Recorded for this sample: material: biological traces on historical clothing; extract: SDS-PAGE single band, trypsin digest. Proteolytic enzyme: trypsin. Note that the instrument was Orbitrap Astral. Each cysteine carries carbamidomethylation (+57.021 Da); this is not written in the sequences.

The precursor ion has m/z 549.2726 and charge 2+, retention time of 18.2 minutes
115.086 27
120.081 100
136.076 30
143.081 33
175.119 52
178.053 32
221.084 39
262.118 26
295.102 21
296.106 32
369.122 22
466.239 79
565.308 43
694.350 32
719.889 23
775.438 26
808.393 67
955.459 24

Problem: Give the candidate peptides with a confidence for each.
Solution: AAFNEVYQR (high)

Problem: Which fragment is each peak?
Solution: a2 115.086 | immonium F 120.081 | immonium Y 136.076 | b2 143.081 | y1 175.119 | internal FN 262.118 | y3 466.239 | y4 565.308 | y5 694.350 | y6 808.393 | y7 955.459

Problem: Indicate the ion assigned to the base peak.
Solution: The peak at m/z 120.081 is the ion immonium F, which here means the immonium ion of phenylalanine.